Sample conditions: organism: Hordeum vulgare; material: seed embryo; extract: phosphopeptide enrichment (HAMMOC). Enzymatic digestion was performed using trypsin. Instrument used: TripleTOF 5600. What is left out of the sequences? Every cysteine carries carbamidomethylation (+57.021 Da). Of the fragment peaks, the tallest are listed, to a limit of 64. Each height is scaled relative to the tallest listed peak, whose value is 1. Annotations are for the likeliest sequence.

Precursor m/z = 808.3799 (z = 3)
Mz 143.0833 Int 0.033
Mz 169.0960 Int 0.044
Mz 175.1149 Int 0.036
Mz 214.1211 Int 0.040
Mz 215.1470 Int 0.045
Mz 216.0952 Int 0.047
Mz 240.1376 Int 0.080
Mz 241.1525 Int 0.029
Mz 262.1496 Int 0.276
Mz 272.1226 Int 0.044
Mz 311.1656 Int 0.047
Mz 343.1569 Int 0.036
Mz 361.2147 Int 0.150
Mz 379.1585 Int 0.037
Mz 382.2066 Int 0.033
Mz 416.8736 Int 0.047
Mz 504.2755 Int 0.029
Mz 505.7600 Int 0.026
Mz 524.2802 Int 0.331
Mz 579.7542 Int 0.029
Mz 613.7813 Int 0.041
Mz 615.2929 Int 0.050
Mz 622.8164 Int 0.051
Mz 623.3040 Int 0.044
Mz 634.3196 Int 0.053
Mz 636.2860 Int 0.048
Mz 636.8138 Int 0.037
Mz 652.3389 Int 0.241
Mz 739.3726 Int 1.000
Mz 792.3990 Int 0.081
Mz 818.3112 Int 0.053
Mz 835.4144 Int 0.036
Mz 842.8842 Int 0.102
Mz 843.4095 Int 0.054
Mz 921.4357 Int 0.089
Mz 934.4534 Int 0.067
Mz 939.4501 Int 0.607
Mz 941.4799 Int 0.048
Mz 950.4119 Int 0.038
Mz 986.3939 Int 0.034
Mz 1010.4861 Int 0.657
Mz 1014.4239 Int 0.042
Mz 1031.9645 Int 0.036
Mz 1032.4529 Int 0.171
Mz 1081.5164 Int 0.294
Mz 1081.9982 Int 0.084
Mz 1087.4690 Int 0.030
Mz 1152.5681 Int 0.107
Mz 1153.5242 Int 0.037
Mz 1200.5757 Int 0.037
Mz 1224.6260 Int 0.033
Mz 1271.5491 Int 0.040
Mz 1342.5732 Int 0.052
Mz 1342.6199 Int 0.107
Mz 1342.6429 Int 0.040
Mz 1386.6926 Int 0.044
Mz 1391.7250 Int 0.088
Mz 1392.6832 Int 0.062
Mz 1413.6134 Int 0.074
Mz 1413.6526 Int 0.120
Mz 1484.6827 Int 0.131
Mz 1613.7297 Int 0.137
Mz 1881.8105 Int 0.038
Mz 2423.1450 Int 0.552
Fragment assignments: {"int. PA": 169.0960, "y2+": 262.1496, "int. AAE": 272.1226, "y3+": 361.2147, "int. SQY": 379.1585, "int. PAAAA": 382.2066, "y4+": 524.2802, "b13-H3PO4++": 622.8164, "y5-H2O+": 634.3196, "b12++": 636.2860, "y5+": 652.3389, "y6+": 739.3726, "y7-H2O+": 792.3990, "b17++": 842.8842, "y8-H2O+": 921.4357, "b9-H3PO4+": 934.4534, "y8+": 939.4501, "b19++": 950.4119, "y9+": 1010.4861, "b9-H2O+": 1014.4239, "b20++": 1031.9645, "b9+": 1032.4529, "y10+": 1081.5164, "y11+": 1152.5681, "b12+": 1271.5491, "b13+": 1342.6199, "b15-H3PO4+": 1386.6926, "b14+": 1413.6526, "b15+": 1484.6827, "b16+": 1613.7297, "b19-H2O+": 1881.8105}
What it could be: {"LTSES(ph)PTHVPAAAAAEASQYVSR": 0.65, "LTS(ph)ESPTHVPAAAAAEASQYVSR": 0.15, "LT(ph)SESPTHVPAAAAAEASQYVSR": 0.10, "LTSESPT(ph)HVPAAAAAEASQYVSR": 0.10}
The site of the modification is ambiguous.